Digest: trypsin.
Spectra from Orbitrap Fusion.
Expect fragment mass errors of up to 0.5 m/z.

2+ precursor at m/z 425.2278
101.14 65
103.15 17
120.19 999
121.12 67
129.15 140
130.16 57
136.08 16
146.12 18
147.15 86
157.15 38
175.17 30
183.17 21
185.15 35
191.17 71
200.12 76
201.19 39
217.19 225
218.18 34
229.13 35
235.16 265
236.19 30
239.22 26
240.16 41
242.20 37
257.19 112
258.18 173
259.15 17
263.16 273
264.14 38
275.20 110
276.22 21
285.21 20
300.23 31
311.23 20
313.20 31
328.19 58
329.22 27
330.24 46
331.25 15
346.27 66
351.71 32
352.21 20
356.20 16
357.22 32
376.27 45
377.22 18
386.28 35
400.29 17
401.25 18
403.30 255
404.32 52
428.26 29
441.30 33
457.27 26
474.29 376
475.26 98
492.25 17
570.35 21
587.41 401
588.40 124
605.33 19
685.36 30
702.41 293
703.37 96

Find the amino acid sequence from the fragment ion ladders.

In neutral form, the 2+ precursor at m/z 425.2278 has a mass of 848.441 Da.

y ions read from the C-terminal end; the starting point is water plus a proton (19.018):
y1 147.15: +128.13 = K/Q
y2 275.20: +128.05 = K/Q
y3 346.27: +71.07 = A
y4 403.30: +57.03 = G
y5 474.29: +70.99 = A
y6 587.41: +113.12 = L/I
y7 702.41: +115.00 = D
Subtracting the last y ion from MH+: 147.04 = F

The b series goes from the N-terminus, and its starting value is a proton (1.007):
b2 263.16: +262.15 = possibly D + F, or D + M(+15.99), or M + M, or V + Y (order not shown)
b3 376.27: +113.11 = L/I

Peptide match FDLAGAQK; calc. mass 848.439 Da. The steps do not tell L from I or K from Q, so the letters chosen there are not shown by the ladders.

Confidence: 99%
Ions assigned:
y1-18 129.15
y1 147.15
a2 235.16
y2-18 257.19
y2-17 258.18
b2 263.16
y2 275.20
y3-18 328.19
y3 346.27
b3 376.27
y4-17 386.28
y4 403.30
y4 iso1 404.32
y5-17 457.27
y5 474.29
y5 iso1 475.26
y6-17 570.35
y6 587.41
y6 iso1 588.40
y7 702.41